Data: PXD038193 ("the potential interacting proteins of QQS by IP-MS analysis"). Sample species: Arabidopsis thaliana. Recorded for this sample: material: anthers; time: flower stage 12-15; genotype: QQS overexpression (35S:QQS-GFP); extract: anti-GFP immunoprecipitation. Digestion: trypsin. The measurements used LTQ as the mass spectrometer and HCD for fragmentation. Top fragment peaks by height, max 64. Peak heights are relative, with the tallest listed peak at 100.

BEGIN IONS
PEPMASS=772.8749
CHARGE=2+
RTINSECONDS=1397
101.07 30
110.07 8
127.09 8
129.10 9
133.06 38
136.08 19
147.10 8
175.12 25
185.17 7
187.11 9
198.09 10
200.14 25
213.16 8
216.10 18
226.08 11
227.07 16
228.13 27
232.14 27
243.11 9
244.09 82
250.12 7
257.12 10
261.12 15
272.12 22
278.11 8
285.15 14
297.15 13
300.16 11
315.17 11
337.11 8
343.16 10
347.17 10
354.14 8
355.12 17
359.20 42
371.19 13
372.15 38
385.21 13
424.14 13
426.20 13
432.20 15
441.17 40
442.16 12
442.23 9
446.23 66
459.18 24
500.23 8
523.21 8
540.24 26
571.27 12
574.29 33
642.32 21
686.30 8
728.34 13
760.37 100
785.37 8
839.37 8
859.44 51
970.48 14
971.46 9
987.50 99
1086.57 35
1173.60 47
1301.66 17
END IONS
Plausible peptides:
  DQQSVQVWQSPSR 0.99
PTMs: none; Formula: C65H101N21O23; Calculated monoisotopic mass: 1543.7379 Da; Precursor error: -1.7 ppm; Share of listed intensity explained: 71%; Cleavages seen: 10 of 12; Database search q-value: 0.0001; Order not shown by the fragments: D1-Q2, P11-S12
Explained peaks:
101.07: immonium Q
175.12: y1
187.11: internal SV
200.14: internal VQ-CO
216.10: a2
226.08: b2-H2O
227.07: b2-NH3
228.13: internal VQ
244.09: b2
257.12: internal QQ
272.12: internal SPS
297.15: internal QSV-H2O
315.17: internal QSV
354.14: b3-H2O
355.12: b3-NH3
359.20: y3
372.15: b3
441.17: b4-H2O
446.23: y4
459.18: b4
540.24: b5-H2O
574.29: y5
760.37: y6
785.37: b7
859.44: y7
970.48: y8-NH3
971.46: b8
987.50: y8
1086.57: y9
1173.60: y10
1301.66: y11